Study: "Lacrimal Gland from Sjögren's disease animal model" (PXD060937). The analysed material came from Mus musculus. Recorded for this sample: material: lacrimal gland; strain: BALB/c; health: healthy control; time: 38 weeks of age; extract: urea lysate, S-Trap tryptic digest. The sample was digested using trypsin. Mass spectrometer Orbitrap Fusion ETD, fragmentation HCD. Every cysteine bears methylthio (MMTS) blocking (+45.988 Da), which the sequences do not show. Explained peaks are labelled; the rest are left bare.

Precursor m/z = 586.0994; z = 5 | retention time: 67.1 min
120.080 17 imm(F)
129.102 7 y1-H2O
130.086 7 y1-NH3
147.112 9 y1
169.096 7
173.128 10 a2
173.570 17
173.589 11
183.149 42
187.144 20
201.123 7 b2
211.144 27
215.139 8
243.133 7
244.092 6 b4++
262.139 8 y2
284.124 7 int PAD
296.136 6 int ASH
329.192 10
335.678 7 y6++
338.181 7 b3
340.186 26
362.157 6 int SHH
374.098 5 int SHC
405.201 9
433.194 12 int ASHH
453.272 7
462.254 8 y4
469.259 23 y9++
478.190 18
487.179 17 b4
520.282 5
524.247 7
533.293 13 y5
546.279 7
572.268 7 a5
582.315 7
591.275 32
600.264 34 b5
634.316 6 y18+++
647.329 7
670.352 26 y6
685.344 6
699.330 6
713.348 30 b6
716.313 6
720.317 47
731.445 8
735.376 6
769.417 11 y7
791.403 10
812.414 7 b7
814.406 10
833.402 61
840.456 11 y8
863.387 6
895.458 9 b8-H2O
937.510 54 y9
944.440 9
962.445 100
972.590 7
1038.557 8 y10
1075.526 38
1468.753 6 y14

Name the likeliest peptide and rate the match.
{"LSHCLLVTLASHHPADFTPAVHASLDK": "99%"}

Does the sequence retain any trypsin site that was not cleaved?
None present.